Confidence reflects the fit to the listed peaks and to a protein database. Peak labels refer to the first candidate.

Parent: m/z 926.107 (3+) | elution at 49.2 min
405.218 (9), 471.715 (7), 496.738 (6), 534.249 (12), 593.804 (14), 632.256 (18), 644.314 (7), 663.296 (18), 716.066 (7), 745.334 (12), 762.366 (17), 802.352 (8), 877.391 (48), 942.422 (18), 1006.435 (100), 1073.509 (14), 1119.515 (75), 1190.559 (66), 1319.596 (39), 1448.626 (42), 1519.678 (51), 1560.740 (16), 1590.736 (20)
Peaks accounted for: 534.249 [y4] | 663.296 [y5] | 762.366 [y6] | 877.391 [y7] | 1006.435 [y8] | 1119.515 [y9] | 1190.559 [y10] | 1319.596 [y11] | 1448.626 [y12] | 1519.678 [y13] | 1590.736 [y14] | 632.256 [b6] | 745.334 [b7] | 802.352 [b8] | 1073.509 [b11] | 942.422 [b10-H2O]
Candidates:
  ATDTGE(+57.02)IGSALLAAEEAIEDVEETER, probability 0.40
  ATD(+57.02)TGEIGSALLAAEEAIEDVEETER, probability 0.15
  (+57.02)-ATDTGEIGSALLAAEEAIEDVEETER, probability 0.10
Same sequence; the site is what is uncertain.

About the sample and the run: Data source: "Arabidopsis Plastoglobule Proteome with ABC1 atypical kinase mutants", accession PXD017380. Species: Arabidopsis thaliana. Experimental condition: strain: Col-0; time: 2.5 weeks growth; medium: soil, 16 hour photoperiod. The digest was prepared with trypsin. Tandem mass spectra were obtained on Q Exactive.